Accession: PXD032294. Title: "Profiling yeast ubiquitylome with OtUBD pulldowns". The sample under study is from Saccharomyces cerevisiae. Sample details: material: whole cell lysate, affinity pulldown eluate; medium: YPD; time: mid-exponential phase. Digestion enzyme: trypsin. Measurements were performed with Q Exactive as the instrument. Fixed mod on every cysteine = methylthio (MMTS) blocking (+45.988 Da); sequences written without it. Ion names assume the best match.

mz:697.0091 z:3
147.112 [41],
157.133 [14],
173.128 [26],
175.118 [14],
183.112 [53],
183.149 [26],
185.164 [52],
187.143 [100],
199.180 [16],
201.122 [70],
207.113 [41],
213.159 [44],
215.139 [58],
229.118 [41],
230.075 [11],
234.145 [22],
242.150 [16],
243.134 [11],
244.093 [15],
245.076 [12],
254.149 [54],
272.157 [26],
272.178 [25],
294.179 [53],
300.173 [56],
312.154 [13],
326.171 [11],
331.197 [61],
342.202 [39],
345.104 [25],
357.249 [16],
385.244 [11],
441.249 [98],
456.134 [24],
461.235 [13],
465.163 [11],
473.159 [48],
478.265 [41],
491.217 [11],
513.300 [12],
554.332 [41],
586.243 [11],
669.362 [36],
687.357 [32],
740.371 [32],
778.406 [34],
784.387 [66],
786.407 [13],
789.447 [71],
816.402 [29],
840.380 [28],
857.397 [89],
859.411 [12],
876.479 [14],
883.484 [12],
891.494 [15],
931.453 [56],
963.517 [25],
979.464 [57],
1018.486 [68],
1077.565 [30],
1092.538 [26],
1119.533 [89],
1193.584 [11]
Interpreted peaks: 147.112 -> y1 | 173.128 -> a2 | 183.112 -> b2-H2O | 187.143 -> int. IT-CO | 201.122 -> b2 | 215.139 -> int. IT | 229.118 -> int. DI | 230.075 -> int. DN | 242.150 -> int. LQ | 244.093 -> int. QD | 254.149 -> b3-H2O | 272.157 -> b3 | 294.179 -> y2 | 345.104 -> int. DND | 357.249 -> a4 | 385.244 -> b4 | 441.249 -> y3 | 465.163 -> int. SFDD | 473.159 -> int. QDND | 513.300 -> b5 | 554.332 -> y4 | 669.362 -> y5 | 784.387 -> y6 | 857.397 -> b8 | 931.453 -> y7 | 979.464 -> y17-H2O^2+ | 1018.486 -> y8 | 1119.533 -> y9
Rank 1: LSALQDNDITSFDDIFFK (firm)
Modifications: none
Molecular formula: C95H141N21O32
Calculated mass: 2088.0052 Da
Precursor mass error: +0.2 ppm
Bond coverage: 14 of 17
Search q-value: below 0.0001
From protein: U3 small nucleolar RNA-associated protein 8 (UTP8, P53276)
Position in protein: 464-481
Protein's organism: Saccharomyces cerevisiae